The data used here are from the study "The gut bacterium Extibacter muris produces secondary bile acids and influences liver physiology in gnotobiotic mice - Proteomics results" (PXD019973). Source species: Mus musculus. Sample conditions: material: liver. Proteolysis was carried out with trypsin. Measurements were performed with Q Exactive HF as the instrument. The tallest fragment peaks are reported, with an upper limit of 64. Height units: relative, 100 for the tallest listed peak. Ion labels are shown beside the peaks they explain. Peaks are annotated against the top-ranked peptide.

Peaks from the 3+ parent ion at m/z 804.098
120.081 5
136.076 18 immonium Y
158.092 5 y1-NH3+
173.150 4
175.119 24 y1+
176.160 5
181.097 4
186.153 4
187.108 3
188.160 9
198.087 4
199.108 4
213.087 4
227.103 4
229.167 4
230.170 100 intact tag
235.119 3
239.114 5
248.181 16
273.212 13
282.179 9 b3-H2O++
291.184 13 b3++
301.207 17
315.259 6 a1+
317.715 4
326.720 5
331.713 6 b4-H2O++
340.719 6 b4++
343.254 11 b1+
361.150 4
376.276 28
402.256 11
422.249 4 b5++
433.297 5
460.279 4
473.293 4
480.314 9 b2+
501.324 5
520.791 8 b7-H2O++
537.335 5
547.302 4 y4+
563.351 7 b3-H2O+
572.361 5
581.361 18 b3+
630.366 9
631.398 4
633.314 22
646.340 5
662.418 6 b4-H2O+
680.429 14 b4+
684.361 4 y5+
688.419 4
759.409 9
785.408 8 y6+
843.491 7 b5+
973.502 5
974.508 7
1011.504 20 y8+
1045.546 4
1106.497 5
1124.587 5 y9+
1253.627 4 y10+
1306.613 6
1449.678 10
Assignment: [+229.1629]-LHTVYQSVELPETHQMLR, secure, 99%
Modified residues: a TMT 6/10/11-plex tag on the N-terminus; Formula: C104[13C]4H173N28[15N]O31S; Calculated mass: 2409.2678 Da; Share of listed intensity explained: 53%; Backbone bonds with an ion: 12 of 17; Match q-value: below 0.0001; Source protein: Short-chain specific acyl-CoA dehydrogenase, mitochondrial (Acads, Q07417); Position in protein: 25-42; Order not fixed by the main ion series: Q6-V8, P11-E12, Q15-L17